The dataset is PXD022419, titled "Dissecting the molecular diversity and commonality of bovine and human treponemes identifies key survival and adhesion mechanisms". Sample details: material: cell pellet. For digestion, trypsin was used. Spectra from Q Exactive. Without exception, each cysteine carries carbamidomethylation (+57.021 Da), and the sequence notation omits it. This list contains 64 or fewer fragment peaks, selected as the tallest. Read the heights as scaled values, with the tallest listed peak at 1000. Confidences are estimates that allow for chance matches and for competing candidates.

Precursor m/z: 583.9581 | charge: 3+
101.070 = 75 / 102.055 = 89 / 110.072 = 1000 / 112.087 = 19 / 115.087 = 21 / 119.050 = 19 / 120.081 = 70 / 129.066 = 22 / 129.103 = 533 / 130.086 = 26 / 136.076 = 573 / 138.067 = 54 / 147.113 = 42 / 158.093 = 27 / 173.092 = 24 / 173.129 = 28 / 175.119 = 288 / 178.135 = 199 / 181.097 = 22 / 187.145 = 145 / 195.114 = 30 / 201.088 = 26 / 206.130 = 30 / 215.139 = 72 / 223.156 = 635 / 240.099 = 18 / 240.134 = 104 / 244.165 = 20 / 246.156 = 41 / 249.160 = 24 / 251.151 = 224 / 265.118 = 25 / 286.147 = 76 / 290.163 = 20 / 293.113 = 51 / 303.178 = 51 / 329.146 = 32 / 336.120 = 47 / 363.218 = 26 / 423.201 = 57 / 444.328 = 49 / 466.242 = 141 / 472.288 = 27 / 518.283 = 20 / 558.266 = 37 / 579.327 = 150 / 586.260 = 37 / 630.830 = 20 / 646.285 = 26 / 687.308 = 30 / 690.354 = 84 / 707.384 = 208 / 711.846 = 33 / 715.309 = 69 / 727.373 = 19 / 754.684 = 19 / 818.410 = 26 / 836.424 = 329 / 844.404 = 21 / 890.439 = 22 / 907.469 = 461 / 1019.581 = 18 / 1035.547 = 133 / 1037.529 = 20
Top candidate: HIGDYEKAEQIYQR
Probability correct: 99%
Mods: none | Elemental formula: C77H116N22O25 | Calculated mass: 1748.8482 Da | Intensity explained: 74% | Bond coverage: 11 of 13 | Order not shown by the fragments: H1-I2, G3-D4
Peak assignments: 101.070 = Imm-Q; 102.055 = Imm-E; 110.072 = Imm-H; 112.087 = Imm-R-NH3; 136.076 = Imm-Y; 158.093 = y_1-NH3; 173.092 = internal AE-CO; 175.119 = y_1; 201.088 = internal AE; 223.156 = a_2; 251.151 = b_2; 265.118 = internal YE-CO; 286.147 = y_2-NH3; 290.163 = y_4++; 293.113 = internal YE; 303.178 = y_2; 329.146 = internal AEQ; 336.120 = internal GDY; 423.201 = b_4; 466.242 = y_3; 518.283 = y_8++; 558.266 = a_5; 579.327 = y_4; 586.260 = b_5; 687.308 = a_6; 690.354 = y_5-NH3; 707.384 = y_5; 715.309 = b_6; 818.410 = y_6-H2O; 836.424 = y_6; 890.439 = y_7-NH3; 907.469 = y_7; 1035.547 = y_8